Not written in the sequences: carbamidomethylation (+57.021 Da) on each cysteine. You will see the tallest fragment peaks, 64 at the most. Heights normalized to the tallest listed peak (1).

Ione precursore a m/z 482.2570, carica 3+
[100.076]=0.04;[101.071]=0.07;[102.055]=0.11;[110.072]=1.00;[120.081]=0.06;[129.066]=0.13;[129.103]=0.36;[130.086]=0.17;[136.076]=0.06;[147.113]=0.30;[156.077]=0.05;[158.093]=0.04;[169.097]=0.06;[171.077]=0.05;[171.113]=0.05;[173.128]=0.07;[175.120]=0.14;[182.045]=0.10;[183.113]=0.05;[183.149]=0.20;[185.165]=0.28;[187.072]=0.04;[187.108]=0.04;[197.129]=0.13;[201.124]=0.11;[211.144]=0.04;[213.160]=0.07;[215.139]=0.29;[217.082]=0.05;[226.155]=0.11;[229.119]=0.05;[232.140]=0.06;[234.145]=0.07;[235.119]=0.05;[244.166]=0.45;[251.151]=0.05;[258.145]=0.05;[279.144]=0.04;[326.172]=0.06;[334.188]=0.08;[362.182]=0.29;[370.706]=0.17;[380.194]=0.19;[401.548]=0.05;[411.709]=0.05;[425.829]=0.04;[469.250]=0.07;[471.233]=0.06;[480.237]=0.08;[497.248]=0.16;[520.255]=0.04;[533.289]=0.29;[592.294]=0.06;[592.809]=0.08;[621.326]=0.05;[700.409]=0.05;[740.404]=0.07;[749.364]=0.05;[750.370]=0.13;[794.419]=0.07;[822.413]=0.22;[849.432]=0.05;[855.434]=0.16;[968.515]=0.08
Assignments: a1 at 102.055, immonium H at 110.072, y1-H2O at 129.103, y1-NH3 at 130.086, y1 at 147.113, int. PI-CO at 183.149, y3(2+) at 187.108, int. ID-CO at 201.124, int. PI at 211.144, a2 at 215.139, y2-H2O at 226.155, int. ID at 229.119, int. HP at 235.119, y2 at 244.166, int. IH at 251.151, int. PID at 326.172, b3-H2O at 362.182, y6(2+) at 370.706, b3 at 380.194, y10(3+) at 401.548, int. NRPE at 497.248, y9(2+) at 533.289, b10-H2O(2+) at 592.294, y10-H2O(2+) at 592.809, y6 at 740.404, y7 at 855.434, y8 at 968.515
First choice: EIHPIDNRPEPK
Confidence in the match: firm, 99%
Modified residues: none; Elemental formula: C63H101N19O20; Calculated mass: 1443.7470 Da; Precursor error: +1.5 ppm; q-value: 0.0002; Protein match: Ribosome biogenesis protein BOP1 homolog (Y48B6A.1, Q9U2A9); Residues: 158-169; Protein's organism: Caenorhabditis elegans; Measured neutral mass: 1443.749 Da; Order taken from the database: E1-I2, N7-P9

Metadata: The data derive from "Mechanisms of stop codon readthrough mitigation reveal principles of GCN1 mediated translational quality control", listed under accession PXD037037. The study covers Caenorhabditis elegans and Homo sapiens. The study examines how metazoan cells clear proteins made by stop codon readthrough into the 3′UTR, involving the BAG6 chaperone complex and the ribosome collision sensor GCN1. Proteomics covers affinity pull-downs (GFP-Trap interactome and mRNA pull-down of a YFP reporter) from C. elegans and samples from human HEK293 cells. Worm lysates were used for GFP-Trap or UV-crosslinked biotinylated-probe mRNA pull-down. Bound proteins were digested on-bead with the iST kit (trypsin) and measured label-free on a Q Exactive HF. Digestion: trypsin. Recorded with HCD fragmentation (instrument: Q Exactive HF).